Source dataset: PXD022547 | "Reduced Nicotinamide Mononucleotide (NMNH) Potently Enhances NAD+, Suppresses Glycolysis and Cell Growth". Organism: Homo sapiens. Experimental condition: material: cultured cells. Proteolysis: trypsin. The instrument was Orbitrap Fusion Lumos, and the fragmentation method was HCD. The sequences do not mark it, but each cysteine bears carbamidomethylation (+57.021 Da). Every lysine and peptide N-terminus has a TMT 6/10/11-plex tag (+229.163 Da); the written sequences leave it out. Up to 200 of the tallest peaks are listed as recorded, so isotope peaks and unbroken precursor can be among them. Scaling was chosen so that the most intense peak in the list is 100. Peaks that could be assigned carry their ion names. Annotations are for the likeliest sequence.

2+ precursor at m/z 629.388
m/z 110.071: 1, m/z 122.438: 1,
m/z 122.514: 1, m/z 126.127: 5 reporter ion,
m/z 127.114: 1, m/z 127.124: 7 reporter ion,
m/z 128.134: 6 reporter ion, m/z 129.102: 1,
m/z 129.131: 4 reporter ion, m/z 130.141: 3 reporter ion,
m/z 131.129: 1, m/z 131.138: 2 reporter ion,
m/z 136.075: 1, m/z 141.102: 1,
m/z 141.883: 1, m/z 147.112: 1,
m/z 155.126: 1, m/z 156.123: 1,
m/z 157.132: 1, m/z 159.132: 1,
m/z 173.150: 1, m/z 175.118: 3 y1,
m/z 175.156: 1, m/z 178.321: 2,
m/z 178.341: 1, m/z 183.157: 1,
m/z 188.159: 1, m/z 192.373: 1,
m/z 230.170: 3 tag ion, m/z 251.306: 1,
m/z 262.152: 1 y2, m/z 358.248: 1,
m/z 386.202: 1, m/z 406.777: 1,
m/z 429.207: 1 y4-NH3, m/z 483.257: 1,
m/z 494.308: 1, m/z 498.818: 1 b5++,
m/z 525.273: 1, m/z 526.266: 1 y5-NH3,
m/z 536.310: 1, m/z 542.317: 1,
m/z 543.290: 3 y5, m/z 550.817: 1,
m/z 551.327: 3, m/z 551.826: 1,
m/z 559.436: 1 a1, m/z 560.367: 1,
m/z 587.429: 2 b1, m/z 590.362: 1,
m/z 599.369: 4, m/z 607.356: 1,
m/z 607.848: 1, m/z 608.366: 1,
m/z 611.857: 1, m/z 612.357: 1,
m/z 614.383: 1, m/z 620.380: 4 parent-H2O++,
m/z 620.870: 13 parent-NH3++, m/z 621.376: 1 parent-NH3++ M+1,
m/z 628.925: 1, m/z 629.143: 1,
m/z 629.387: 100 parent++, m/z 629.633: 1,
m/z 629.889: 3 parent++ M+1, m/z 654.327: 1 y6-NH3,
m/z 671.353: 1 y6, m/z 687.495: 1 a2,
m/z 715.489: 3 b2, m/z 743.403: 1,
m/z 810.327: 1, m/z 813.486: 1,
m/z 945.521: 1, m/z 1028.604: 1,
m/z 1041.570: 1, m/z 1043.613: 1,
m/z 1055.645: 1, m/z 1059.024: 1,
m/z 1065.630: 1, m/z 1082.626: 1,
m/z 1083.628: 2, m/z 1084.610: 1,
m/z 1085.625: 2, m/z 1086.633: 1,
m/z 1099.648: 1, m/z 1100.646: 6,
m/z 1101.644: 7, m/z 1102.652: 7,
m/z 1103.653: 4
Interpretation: KQPPSSR, probability 80%